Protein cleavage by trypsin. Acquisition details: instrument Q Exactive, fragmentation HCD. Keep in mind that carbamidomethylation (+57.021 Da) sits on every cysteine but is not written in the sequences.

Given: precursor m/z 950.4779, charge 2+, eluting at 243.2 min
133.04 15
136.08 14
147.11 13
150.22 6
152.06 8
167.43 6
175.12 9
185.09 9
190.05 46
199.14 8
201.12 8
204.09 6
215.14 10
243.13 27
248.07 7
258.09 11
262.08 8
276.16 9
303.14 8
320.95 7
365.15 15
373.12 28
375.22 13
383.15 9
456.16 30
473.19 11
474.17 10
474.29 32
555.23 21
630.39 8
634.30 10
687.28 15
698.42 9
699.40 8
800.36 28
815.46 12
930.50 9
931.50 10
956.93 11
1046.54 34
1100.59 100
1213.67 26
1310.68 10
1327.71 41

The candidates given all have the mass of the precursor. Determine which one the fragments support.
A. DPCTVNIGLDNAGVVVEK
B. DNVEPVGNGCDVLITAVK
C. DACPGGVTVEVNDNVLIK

Answer A: DPCTVNIGLDNAGVVVEK. The counts of b and y ions that match are 14 for A, 1 for B and 2 for C.

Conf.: 0.99
Ion assignments:
  133.04 imm(C(cam))
  147.11 y1
  185.09 a2
  199.14 internal-VV
  201.12 internal-TV
  258.09 internal-PC
  262.08 internal-CT
  276.16 y2
  373.12 b3
  375.22 y3
  456.16 b4-H2O
  474.17 b4
  474.29 y4
  555.23 b5-H2O
  630.39 y6
  687.28 b6
  800.36 b7
  815.46 y8
  930.50 y9
  1100.59 y11
  1213.67 y12
  1310.68 y13-NH3
  1327.71 y13